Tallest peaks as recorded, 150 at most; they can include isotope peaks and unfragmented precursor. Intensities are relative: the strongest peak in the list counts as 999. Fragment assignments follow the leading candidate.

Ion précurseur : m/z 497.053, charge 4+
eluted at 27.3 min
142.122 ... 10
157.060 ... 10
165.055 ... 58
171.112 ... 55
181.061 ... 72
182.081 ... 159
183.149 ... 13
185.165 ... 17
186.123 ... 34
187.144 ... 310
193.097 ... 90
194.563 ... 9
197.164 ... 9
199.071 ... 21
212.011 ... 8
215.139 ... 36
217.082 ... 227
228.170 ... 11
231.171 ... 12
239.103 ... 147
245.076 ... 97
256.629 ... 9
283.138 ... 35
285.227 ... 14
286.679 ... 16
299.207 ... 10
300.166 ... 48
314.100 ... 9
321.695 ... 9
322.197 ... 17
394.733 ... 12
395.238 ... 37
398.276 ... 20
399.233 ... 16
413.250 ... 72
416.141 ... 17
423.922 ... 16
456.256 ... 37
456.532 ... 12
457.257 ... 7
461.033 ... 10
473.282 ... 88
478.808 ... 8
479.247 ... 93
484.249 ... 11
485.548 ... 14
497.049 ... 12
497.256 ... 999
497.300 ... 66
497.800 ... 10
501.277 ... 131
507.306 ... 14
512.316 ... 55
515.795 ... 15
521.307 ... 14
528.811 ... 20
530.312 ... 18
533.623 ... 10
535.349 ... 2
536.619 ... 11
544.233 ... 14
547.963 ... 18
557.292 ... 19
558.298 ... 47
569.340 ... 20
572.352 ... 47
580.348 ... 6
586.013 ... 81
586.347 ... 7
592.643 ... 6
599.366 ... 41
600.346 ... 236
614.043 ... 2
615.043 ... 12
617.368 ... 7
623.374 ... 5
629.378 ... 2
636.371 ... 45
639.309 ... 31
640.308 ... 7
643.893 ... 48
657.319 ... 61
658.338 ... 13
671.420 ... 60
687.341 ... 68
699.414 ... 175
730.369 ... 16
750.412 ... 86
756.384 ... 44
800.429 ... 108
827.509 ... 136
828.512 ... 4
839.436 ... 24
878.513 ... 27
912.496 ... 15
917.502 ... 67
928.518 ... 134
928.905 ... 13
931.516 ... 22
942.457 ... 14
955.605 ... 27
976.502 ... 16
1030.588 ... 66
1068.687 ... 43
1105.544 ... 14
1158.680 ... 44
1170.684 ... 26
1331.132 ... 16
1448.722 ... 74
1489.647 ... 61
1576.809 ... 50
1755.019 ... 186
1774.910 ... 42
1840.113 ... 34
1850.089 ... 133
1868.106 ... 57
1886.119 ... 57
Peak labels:
* 231.171 = y2
* 394.733 = y7^2+
* 917.502 = y8
* 1030.588 = y9
* 515.795 = y9^2+
* 1158.680 = y10
* 643.893 = y11^2+
* 501.277 = b5
* 600.346 = b6
* 699.414 = b7
* 827.509 = b8
* 955.605 = b9
* 1068.687 = b10
* 599.366 = b11^2+
* 1755.019 = b16
* 1868.106 = b17
* 623.374 = b17^3+
* 398.276 = y4-H2O
* 157.060 = b2-H2O
* 193.097 = b4-NH3^2+
* 484.249 = b5-NH3
* 1850.089 = b17-H2O
* 473.282 = a5
* 572.352 = a6
* 671.420 = a7
* 1840.113 = a17
* 497.049 = parent^4+
* 299.207 = int. GKL
* 828.512 = b8 isotope
Peptide: SSRAVVVKKIETRDGKLV
How sure: firm, 99%
Modifications: none
Chemical formula: C86H157N27O26
Monoisotopic mass: 1984.1793 Da
Bond coverage: 9 of 17
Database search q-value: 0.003
Protein: Keratin, type II cytoskeletal 8 (KRT8, P05787)
Position in protein: 457-474
Organism: Homo sapiens
Precursor neutral mass: 1984.183 Da

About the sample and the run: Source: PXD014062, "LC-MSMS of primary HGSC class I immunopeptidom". Sample: Homo sapiens. Tumor homogenized in CHAPS lysis buffer; MHC class I peptides immunoprecipitated with W6/32 antibody beads, dried; nano-LC C18 56-min gradient on Q Exactive HF, data-dependent top-20 MS/MS. Recorded for this sample: material: ovarian tumor tissue; clinical group: high-grade serous ovarian carcinoma; extract: MHC class I immunoprecipitated peptides (W6/32). No protease digestion was performed before the peptides were measured. Instrument: Q Exactive HF.